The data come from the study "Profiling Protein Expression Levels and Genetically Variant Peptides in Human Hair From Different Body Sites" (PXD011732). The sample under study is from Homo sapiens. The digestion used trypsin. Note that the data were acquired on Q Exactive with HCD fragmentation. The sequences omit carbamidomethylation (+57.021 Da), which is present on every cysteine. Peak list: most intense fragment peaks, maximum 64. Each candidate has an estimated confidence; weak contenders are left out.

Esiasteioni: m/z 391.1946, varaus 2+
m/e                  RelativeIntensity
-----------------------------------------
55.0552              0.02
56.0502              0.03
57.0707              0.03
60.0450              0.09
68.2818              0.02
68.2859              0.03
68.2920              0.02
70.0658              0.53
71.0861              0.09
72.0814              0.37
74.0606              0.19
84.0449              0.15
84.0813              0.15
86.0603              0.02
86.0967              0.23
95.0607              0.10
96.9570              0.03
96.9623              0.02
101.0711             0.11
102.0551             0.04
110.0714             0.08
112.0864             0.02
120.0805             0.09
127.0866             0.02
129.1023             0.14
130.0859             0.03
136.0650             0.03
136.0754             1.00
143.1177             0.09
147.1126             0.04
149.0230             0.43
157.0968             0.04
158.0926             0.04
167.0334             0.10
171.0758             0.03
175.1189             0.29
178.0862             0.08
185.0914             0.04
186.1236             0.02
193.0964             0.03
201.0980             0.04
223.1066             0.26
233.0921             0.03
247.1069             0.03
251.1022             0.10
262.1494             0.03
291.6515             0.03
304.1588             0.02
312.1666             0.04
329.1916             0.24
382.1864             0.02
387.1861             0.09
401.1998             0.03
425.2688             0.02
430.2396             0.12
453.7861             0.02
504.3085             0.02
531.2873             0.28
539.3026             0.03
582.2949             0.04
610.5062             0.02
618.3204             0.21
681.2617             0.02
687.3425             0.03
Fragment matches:
- y1, 175.1189
- y3, 329.1916
- y4, 430.2396
- y5, 531.2873
- y6, 618.3204
- b2, 251.1022
- y1-NH3, 158.0926
- y3-NH3, 312.1666
- b2-H2O, 233.0921
- a2, 223.1066
- precursor-H2O++, 382.1864
- internal STTP, 387.1861
- imm(S), 60.0450
- imm(P), 70.0658
- imm(T), 74.0606
- imm(R-NH3), 112.0864
- imm(Y), 136.0754
Candidate: YSTTPGR
Assignment confidence: 98%
PTMs: none | Theoretical neutral mass: 780.3766 Da | Matched intensity: 53% | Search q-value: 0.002 | Source protein: Keratin, type II cuticular Hb5 (KRT85, P78386) | Residues: 459-465 | Observed mass: 780.375 Da | Order taken from the database: P5-G6